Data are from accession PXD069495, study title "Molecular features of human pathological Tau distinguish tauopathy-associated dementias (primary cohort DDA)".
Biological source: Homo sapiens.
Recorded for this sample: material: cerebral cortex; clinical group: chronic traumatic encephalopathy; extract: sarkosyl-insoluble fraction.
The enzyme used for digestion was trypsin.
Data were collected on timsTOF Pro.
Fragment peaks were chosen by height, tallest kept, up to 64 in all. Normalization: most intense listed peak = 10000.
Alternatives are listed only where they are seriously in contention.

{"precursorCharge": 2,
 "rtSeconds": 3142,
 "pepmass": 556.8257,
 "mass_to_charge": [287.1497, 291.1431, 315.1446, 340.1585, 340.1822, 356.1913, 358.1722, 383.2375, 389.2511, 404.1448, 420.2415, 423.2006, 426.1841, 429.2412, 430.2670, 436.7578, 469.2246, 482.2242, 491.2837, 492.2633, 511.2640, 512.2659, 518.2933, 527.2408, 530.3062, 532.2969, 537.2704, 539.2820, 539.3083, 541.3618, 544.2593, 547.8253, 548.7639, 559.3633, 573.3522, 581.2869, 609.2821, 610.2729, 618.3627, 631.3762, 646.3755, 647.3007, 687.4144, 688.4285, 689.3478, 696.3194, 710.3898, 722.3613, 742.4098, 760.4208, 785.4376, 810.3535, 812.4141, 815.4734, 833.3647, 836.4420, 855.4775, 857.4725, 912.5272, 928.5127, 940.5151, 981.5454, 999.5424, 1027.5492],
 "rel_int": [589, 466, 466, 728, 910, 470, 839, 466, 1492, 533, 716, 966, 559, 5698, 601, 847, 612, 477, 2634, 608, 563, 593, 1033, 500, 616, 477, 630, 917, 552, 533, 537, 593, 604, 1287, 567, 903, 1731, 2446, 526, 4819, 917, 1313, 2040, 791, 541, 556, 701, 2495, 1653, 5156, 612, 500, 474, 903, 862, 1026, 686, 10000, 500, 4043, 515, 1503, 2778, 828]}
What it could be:
1. IAAPELETLR - almost certain, 99%
Elemental formula: C49H85N13O16
Monoisotopic mass: 1111.6237 Da
Precursor error: +11.8 ppm
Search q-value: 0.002
Protein: Protein PALS2 (PALS2, Q9NZW5)
Species: Homo sapiens
Cleavage: one end was not made by the enzyme
Peaks accounted for: 389.25 = y3 | 429.24 = y7^2+ | 518.29 = y4 | 631.38 = y5 | 742.41 = y6-H2O | 760.42 = y6 | 857.47 = y7 | 928.51 = y8 | 981.55 = y9-H2O | 999.54 = y9